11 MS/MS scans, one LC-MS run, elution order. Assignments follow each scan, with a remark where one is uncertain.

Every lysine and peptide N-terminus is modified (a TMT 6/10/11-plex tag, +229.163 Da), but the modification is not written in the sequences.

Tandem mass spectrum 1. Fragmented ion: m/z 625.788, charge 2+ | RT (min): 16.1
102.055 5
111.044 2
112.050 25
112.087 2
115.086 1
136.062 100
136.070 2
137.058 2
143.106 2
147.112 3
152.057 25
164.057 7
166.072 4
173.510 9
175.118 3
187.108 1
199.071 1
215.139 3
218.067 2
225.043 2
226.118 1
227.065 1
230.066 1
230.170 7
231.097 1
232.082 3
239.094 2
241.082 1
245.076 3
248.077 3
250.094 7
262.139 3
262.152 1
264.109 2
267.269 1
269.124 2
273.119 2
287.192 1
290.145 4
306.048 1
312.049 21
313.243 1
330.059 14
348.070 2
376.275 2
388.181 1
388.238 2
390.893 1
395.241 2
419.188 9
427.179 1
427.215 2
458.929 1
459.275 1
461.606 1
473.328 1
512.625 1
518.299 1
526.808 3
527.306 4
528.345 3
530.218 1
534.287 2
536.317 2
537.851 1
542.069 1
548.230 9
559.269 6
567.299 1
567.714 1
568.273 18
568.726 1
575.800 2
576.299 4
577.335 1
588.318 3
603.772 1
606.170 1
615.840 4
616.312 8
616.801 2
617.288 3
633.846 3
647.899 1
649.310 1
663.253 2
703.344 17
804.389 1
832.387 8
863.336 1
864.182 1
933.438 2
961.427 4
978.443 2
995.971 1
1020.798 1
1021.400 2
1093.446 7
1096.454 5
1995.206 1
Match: GTAEDEERD [0.99]
Mods: only the fixed ones
Backbone bonds with an ion: 8 of 8
Precursor neutral mass: 1249.561 Da
Identified fragments: 102.055 = Imm-E, 112.087 = Imm-R-NH3, 230.170 = tag ion, 273.119 = y2-NH3, 287.192 = b1, 290.145 = y2, 388.238 = b2, 419.188 = y3, 459.275 = b3, 530.218 = y4-H2O, 548.230 = y4, 559.269 = b8^2, 588.318 = b4, 663.253 = y5, 703.344 = b5, 804.389 = a6, 832.387 = b6, 863.336 = y7, 933.438 = a7, 961.427 = b7

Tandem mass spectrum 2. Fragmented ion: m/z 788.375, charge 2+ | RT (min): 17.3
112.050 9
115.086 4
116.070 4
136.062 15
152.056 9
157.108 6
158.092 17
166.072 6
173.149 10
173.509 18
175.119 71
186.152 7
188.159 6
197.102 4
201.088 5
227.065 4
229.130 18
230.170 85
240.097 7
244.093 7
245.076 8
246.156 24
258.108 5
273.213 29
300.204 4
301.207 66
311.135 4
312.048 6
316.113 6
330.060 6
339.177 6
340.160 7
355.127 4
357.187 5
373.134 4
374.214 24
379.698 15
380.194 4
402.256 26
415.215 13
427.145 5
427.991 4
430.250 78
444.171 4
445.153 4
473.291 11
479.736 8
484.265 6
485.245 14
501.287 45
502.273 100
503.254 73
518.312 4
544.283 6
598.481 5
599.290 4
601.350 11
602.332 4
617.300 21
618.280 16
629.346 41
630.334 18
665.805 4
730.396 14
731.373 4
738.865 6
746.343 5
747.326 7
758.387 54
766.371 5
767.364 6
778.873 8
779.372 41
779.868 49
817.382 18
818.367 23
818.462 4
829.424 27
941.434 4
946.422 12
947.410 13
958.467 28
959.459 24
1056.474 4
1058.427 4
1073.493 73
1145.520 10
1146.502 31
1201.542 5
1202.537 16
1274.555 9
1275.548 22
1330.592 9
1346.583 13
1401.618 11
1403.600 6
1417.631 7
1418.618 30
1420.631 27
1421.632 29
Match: AEAQEAEDQ[+0.9840]QAR [0.98]
Mods: deamidation on Q9
Backbone bonds with an ion: 11 of 11
Precursor neutral mass: 1574.735 Da
Identified fragments: 157.108 = y1-H2O, 158.092 = y1-NH3, 175.119 = y1, 201.088 = int. EA, 227.065 = int. ED-H2O, 229.130 = y2-NH3, 230.170 = tag ion, 240.097 = int. QE-H2O, 245.076 = int. ED, 246.156 = y2, 258.108 = int. QE, 273.213 = a1, 301.207 = b1, 316.113 = int. AED, 357.187 = y3-NH3, 373.134 = int. DQ[+0.9840]Q, 374.214 = y3, 402.256 = a2, 430.250 = b2, 444.171 = int. DQ[+0.9840]QA, 445.153 = int. EAED, 473.291 = a3, 485.245 = y4-H2O, 501.287 = b3, 503.254 = y4, 601.350 = a4, 618.280 = y5, 629.346 = b4, 730.396 = a5, 747.326 = y6, 758.387 = b5, 779.372 = parent-H2O^2, 779.868 = parent-NH3^2, 818.367 = y7, 829.424 = b6, 941.434 = b7-NH3, 947.410 = y8, 958.467 = b7, 1056.474 = b8-NH3, 1073.493 = b8, 1146.502 = y10, 1202.537 = b9, 1275.548 = y11, 1330.592 = b10

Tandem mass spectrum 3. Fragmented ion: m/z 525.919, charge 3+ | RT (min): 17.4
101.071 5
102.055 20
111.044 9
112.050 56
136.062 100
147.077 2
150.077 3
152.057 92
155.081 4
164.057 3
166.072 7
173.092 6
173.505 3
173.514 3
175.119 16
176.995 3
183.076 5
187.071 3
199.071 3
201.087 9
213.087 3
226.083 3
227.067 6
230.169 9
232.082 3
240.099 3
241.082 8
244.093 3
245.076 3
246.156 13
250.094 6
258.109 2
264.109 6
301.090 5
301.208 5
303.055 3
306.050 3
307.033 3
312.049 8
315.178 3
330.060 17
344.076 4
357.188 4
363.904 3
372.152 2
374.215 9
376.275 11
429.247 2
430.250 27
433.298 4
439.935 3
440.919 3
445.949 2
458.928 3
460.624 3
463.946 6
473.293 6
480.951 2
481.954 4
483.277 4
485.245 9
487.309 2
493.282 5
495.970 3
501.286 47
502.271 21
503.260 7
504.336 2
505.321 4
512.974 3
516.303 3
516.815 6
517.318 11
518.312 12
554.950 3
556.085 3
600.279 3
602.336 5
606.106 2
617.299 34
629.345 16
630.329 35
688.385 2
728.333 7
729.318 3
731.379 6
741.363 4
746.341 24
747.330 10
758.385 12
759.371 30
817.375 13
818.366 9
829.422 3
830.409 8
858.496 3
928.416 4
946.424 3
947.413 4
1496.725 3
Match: AEAQ[+0.9840]EAEDQQAR [0.95]
Mods: deamidation on Q4
Backbone bonds with an ion: 11 of 11
Precursor neutral mass: 1574.735 Da
Identified fragments: 101.071 = Imm-Q, 102.055 = Imm-E, 175.119 = y1, 230.169 = tag ion, 246.156 = y2, 301.208 = b1, 357.188 = y3-NH3, 372.152 = int. DQQ, 374.215 = y3, 430.250 = b2, 473.293 = a3, 483.277 = b3-H2O, 485.245 = y4-NH3, 501.286 = b3, 502.271 = y4, 600.279 = y5-NH3, 602.336 = a4, 617.299 = y5, 630.329 = b4, 728.333 = y6-H2O, 729.318 = y6-NH3, 731.379 = a5, 741.363 = b5-H2O, 746.341 = y6, 759.371 = b5, 817.375 = y7, 830.409 = b6, 928.416 = y8-H2O, 946.424 = y8

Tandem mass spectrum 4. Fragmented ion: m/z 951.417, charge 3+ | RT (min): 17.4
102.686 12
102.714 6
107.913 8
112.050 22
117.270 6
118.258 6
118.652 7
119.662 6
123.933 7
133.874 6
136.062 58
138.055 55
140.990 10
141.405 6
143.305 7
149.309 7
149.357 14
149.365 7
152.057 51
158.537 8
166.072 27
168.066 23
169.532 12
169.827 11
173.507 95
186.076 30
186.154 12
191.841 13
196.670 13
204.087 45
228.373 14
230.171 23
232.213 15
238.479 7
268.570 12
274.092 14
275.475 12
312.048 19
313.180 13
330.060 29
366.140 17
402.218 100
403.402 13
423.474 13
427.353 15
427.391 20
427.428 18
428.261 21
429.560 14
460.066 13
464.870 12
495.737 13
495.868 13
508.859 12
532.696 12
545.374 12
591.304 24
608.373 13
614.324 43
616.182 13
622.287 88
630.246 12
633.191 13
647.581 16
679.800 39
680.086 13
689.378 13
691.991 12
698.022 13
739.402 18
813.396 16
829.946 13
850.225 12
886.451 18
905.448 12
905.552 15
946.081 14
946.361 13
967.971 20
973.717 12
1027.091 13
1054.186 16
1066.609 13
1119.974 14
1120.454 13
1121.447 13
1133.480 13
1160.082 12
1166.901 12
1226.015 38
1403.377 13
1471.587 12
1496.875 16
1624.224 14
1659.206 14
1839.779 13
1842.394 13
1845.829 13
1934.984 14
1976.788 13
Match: GDP[+15.9949]GPSGP[+15.9949]P[+15.9949]GP[+15.9949]P[+15.9949]GDDGERGDDGEVGPR [0.35]
Precursor neutral mass: 2851.229 Da
Identified fragments: 230.171 = tag ion, 402.218 = b2, 428.261 = y4, 614.324 = y6, 622.287 = y12^2, 679.800 = y13^2, 813.396 = b7, 1119.974 = b21^2, 1226.015 = y25^2

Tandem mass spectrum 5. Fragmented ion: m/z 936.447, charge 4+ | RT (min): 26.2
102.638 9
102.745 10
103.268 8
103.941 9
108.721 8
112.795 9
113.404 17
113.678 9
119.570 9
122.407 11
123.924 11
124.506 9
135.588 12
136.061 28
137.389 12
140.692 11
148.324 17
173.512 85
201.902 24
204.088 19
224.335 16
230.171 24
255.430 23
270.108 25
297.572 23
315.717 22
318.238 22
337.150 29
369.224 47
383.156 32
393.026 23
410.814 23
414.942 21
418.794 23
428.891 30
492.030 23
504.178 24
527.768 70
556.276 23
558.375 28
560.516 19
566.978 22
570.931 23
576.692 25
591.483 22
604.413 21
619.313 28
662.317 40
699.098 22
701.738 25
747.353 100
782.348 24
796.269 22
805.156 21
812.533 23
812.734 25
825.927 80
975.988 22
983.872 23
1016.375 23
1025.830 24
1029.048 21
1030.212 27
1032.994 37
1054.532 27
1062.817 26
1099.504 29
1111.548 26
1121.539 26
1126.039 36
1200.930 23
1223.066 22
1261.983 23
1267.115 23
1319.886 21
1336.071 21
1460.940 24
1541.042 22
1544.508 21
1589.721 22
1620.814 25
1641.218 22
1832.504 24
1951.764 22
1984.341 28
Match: GPAGP[+15.9949]P[+15.9949]GGPGDKGDP[+15.9949]GEDGQP[+15.9949]GPDGP[+15.9949]PGPAGTTGQR [0.05]; alternatively GP[+15.9949]AGPPGGP[+15.9949]GDKGDP[+15.9949]GEDGQP[+15.9949]GPDGP[+15.9949]PGPAGTTGQR [0.05]; alternatively GPAGP[+15.9949]PGGP[+15.9949]GDKGDP[+15.9949]GEDGQP[+15.9949]GPDGP[+15.9949]PGPAGTTGQR [0.05]; alternatively GP[+15.9949]AGPP[+15.9949]GGPGDKGDP[+15.9949]GEDGQP[+15.9949]GPDGP[+15.9949]PGPAGTTGQR [0.05]
Precursor neutral mass: 3741.759 Da
Identified fragments for the first candidate: 230.171 = tag ion, 270.108 = int. PGD, 383.156 = int. P[+15.9949]GPD, 527.768 = y11^2, 556.276 = y12^2, 619.313 = y6, 662.317 = y14^2, 747.353 = y16^2, 825.927 = b14^2, 1032.994 = b18^2, 1054.532 = y11, 1111.548 = y12, 1121.539 = b11

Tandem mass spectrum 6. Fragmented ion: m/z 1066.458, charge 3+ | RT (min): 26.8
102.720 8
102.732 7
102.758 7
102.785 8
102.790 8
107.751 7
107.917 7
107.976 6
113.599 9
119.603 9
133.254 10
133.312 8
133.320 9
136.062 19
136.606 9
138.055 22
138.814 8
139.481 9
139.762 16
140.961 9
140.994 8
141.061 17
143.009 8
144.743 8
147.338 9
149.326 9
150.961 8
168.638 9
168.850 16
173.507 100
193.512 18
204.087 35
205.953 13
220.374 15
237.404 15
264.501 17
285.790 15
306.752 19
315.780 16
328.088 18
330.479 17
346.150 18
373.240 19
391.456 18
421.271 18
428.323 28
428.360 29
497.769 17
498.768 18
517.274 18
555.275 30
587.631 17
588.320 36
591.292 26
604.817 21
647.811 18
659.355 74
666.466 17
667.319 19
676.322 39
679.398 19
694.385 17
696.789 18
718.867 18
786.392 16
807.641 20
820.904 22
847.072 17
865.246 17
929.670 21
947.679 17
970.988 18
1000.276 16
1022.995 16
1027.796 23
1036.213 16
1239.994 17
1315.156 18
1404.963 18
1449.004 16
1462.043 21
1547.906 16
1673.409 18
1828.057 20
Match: no reliable match
Precursor neutral mass: 3196.352 Da

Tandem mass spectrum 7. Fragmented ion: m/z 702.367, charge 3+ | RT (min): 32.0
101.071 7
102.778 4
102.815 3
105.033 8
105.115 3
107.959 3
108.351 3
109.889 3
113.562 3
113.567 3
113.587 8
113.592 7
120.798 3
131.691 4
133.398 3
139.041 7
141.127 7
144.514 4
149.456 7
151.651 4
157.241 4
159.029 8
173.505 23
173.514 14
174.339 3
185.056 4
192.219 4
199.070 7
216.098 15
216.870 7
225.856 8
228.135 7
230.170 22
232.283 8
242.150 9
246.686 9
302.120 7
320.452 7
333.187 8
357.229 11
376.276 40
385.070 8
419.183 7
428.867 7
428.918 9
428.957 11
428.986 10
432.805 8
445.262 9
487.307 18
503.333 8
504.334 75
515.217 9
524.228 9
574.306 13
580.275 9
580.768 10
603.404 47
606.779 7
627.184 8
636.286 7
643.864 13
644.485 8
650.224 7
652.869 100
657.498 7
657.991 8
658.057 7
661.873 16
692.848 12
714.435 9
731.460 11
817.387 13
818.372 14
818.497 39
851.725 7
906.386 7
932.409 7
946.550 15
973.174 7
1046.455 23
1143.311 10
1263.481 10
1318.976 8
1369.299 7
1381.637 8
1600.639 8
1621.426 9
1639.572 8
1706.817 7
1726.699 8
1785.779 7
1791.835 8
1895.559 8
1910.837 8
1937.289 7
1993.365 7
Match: QSEEN[+0.9840]NNLQSQVQK [0.60]; alternatively QSEENN[+0.9840]NLQSQVQK [0.35]
Precursor neutral mass: 2104.079 Da
Identified fragments for the first candidate: 101.071 = Imm-Q, 230.170 = tag ion, 376.276 = y1, 445.262 = b2, 487.307 = y2-NH3, 504.334 = y2, 574.306 = b3, 603.404 = y3, 714.435 = y4-NH3, 731.460 = y4, 818.372 = b5, 818.497 = y5, 932.409 = b6, 946.550 = y6, 1046.455 = b7

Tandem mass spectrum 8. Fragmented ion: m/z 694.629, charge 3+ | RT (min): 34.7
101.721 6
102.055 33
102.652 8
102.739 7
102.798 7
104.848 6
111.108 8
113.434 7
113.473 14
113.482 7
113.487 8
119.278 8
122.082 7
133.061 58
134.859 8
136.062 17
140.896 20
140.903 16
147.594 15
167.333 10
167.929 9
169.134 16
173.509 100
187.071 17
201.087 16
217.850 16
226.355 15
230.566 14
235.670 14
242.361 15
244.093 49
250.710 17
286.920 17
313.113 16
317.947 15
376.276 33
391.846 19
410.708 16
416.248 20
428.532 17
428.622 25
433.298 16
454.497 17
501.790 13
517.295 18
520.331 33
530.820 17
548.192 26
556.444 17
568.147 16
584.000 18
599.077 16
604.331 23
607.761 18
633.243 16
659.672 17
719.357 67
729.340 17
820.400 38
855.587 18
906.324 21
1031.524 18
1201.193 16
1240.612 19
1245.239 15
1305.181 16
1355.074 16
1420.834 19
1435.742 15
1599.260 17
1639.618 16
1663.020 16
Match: WTSDTQGDEAEAGEGGEN [0.85]
Mods: only the fixed ones
Backbone bonds with an ion: 7 of 17
Precursor neutral mass: 2080.865 Da
Identified fragments: 102.055 = Imm-E, 133.061 = y1, 244.093 = y2-H2O, 416.248 = b1, 517.295 = b2, 604.331 = b3, 633.243 = y7, 719.357 = b4, 820.400 = b5

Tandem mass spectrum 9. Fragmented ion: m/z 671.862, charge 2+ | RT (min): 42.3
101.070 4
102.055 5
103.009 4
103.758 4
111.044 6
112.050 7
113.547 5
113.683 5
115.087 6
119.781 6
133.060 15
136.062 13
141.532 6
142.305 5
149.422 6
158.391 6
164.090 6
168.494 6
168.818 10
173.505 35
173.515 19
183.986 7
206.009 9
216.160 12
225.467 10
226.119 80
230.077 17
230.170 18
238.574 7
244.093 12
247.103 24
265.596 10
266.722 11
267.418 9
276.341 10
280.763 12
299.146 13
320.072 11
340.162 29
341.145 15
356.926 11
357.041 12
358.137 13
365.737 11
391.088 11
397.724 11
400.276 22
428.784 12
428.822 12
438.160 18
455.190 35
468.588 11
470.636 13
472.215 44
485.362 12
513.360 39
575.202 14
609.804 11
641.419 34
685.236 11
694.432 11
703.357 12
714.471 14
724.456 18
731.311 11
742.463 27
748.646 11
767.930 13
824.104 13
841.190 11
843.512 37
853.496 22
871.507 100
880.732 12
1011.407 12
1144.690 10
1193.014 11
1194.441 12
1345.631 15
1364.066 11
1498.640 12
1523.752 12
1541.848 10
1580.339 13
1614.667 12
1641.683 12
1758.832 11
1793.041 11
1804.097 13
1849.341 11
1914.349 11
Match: GLLQTEPQNN [0.99]
Mods: only the fixed ones
Backbone bonds with an ion: 7 of 9
Precursor neutral mass: 1341.709 Da
Identified fragments: 101.070 = Imm-Q, 102.055 = Imm-E, 133.060 = y1, 230.077 = y2-NH3, 230.170 = tag ion, 247.103 = y2, 340.162 = int. PQN, 358.137 = y3-NH3, 400.276 = b2, 455.190 = y4-NH3, 472.215 = y4, 485.362 = a3, 513.360 = b3, 641.419 = b4, 714.471 = a5, 724.456 = b5-H2O, 742.463 = b5, 843.512 = a6, 853.496 = b6-H2O, 871.507 = b6

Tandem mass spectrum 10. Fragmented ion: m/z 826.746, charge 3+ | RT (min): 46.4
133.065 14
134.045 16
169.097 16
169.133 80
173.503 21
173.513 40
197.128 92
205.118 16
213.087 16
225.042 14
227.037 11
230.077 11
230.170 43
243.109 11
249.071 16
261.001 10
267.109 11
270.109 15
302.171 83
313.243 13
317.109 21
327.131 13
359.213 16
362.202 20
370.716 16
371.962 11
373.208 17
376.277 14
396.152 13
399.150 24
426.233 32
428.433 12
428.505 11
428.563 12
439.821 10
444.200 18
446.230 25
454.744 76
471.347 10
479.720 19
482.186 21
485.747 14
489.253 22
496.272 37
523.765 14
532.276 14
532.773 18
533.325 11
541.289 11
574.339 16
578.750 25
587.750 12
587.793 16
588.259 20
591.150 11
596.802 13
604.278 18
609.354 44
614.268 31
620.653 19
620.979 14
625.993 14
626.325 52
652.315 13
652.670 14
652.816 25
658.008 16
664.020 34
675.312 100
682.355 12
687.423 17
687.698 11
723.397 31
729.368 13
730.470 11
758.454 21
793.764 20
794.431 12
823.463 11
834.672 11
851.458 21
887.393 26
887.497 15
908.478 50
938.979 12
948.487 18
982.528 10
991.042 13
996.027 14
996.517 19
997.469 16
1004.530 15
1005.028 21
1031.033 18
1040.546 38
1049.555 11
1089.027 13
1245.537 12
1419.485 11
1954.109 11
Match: EHLNQGS[+79.9663]SQETDKLAPVS [0.85]; alternatively EHLNQGSS[+79.9663]QETDKLAPVS [0.10]
Mods: phosphorylation on S7
Backbone bonds with an ion: 9 of 17
Precursor neutral mass: 2477.216 Da
Identified fragments for the first candidate: 205.118 = y2, 230.170 = tag ion, 302.171 = y3, 359.213 = b1, 362.202 = b4^2, 373.208 = y4, 426.233 = b5^2, 446.230 = b6-NH3^2, 454.744 = b6^2, 489.253 = b7-H3PO4^2, 496.272 = b2, 532.773 = b8-H3PO4^2, 574.339 = int. TDK, 596.802 = b9-H3PO4^2, 609.354 = b3, 687.423 = int. TDKL, 723.397 = b4, 823.463 = a5, 851.458 = b5, 908.478 = b6, 1004.530 = b14-H3PO4^2, 1005.028 = b14-H3PO4^2 isotope, 1089.027 = b15^2

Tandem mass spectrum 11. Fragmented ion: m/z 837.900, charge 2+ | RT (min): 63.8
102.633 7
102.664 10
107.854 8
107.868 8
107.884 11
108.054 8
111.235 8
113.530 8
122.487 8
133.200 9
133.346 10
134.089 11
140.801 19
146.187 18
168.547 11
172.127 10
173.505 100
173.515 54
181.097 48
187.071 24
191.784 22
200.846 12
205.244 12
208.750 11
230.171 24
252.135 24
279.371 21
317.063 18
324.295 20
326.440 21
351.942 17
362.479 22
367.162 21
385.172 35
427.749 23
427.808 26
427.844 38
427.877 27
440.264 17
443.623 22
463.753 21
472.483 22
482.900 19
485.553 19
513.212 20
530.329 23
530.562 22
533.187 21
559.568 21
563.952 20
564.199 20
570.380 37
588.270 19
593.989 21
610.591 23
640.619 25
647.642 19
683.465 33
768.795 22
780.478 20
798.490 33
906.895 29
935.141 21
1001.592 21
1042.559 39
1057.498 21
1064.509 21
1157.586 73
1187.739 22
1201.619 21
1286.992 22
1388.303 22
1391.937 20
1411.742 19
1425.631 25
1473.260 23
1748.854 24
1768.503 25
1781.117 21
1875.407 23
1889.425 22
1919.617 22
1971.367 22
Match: LGLGIDEDDPTADD [0.65]
Precursor neutral mass: 1673.785 Da
Identified fragments: 230.171 = tag ion, 570.380 = b4, 683.465 = b5, 780.478 = b6-H2O, 798.490 = b6, 1042.559 = b8, 1157.586 = b9

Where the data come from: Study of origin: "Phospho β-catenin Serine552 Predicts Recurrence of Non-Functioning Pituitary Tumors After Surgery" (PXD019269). Material from Homo sapiens was analysed. Experimental condition: material: pituitary tumour tissue; clinical group: non-functioning pituitary tumour; extract: TiO2 phosphopeptide enrichment; tmt channels: non-invasive/non-recurrent (126), invasive (127, 129), recurrent (130); fraction: bRPLC fraction 9. Cleavage enzyme: trypsin. MS instrument: LTQ Orbitrap | fragmentation: HCD.